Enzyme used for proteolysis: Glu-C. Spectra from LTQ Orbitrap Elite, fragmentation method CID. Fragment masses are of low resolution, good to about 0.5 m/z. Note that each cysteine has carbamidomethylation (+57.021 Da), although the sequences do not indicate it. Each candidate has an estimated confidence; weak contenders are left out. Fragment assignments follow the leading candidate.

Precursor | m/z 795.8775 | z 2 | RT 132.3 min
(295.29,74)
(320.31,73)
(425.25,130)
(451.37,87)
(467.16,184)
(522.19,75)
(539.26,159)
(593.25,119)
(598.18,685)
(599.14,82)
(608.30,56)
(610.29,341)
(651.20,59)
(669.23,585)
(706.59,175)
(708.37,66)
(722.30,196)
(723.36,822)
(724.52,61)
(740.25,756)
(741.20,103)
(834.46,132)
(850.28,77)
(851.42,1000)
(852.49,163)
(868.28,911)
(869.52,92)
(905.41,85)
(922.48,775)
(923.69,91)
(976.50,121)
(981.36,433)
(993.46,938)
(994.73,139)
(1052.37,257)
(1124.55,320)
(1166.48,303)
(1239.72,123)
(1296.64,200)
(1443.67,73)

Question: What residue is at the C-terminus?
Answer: Residue: glutamate (E).

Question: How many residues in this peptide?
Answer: Residues: 15.

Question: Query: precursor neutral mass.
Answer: M = (m/z − 1.00728) × 2 = 1589.740 Da.

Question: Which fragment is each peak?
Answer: 295.29 y(2) +FE; 467.16 y(4) +DG; 598.18 y(5) +M; 669.23 y(6) +A; 740.25 y(7) +A; 868.28 y(8) +Q; 981.36 y(9) +L; 1052.37 y(10) +A; 1166.48 y(11) +N; 425.25 b(4); 539.26 b(5) +N; 610.29 b(6) +A; 723.36 b(7) +L; 851.42 b(8) +Q; 922.48 b(9) +A; 993.46 b(10) +A; 1124.55 b(11) +M; 1239.72 b(12) +D; 1296.64 b(13) +G; 1443.67 b(14) +F; 651.20 y(6)-18; 722.30 y(7)-18; 850.28 y(8)-18; 522.19 b(5)-17; 593.25 b(6)-17; 834.46 b(8)-17; 905.41 b(9)-17; 976.50 b(10)-17; 599.14 y(5) iso1; 724.52 b(7) iso1; 741.20 y(7) iso1; 852.49 b(8) iso1

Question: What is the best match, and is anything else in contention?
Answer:
1. VDPINALQAAMDGFE (prob. 99%)

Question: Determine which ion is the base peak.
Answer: It is b(8) at m/z 851.42: the first 8 residues (VDPINALQ), charge 1+.

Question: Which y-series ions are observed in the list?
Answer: y2, y4, y5, y6, y7, y8, y9, y10 and y11.

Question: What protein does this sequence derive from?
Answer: Adenosylhomocysteinase (pi047, O13639), residues 245 to 259.